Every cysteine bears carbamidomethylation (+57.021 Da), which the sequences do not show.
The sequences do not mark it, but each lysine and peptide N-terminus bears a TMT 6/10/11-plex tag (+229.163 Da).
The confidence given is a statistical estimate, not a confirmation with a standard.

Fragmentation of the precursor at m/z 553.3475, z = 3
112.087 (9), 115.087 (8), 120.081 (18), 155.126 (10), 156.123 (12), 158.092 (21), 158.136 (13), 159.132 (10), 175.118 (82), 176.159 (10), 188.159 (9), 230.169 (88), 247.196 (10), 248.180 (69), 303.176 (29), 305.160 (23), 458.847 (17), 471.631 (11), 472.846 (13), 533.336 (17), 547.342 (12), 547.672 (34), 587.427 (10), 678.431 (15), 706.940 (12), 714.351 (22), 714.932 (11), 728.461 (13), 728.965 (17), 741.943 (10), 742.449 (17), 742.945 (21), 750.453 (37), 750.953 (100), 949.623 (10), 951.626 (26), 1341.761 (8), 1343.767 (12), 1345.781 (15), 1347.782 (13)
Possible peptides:
- KKPGQEGAR, 0.98
Modified residues: only the fixed ones
Molecular formula: C64[13C]12H131N18[15N]3O19
Monoisotopic mass: 1657.0244 Da
Precursor error: -2.2 ppm
Bond coverage: 5 of 8
Order not shown by the fragments: P3-E6
Annotation:
whole tag: 230.169
y1: 175.118
precursor-NH3+++: 547.672
y3: 303.176
y7: 714.351
y1-NH3: 158.092
b6++: 678.431
b2++: 472.846
b7++: 706.940
precursor-H2O+++: 547.342
b1: 587.427
imm R-NH3: 112.087

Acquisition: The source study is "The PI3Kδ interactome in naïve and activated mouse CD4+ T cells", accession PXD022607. The specimen is from Mus musculus. Sample conditions: material: CD4+ T cell blasts; extract: streptavidin affinity purification; mixed: p110δ-AviTag vs control pull-down, unstimulated vs TCR-stimulated. The digesting enzyme was trypsin. Fragmentation by HCD; spectra measured on Q Exactive Plus.